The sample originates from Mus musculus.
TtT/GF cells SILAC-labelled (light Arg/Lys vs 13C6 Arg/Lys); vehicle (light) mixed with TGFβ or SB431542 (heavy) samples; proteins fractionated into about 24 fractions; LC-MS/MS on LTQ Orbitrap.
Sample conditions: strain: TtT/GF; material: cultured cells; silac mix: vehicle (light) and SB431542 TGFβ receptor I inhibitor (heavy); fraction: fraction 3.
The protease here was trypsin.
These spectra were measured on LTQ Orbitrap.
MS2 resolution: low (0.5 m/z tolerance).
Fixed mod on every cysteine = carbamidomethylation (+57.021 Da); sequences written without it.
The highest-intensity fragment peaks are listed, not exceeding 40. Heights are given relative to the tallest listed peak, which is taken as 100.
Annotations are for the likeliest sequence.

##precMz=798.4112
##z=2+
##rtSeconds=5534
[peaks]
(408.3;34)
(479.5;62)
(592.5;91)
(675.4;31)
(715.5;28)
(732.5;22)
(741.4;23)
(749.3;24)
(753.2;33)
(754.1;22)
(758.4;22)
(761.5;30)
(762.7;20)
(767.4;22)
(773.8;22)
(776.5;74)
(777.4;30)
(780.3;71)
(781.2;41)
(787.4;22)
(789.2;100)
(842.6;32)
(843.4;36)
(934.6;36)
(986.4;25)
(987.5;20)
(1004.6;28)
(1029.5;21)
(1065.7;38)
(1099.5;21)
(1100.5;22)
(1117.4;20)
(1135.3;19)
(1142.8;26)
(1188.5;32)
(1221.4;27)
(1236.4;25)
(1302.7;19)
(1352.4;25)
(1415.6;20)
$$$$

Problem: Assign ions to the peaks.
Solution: y3 408.3; y4 479.5; y5 592.5; y8 934.6; y9 1065.7; b7 777.4; b9 1004.6; b12 1302.7; b10-H2O 1099.5; b10-NH3 1100.5; p-H2O²⁺ 789.2

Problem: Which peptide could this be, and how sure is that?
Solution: SLNSEMDNILANLR(+6.02) (prob. 0.99)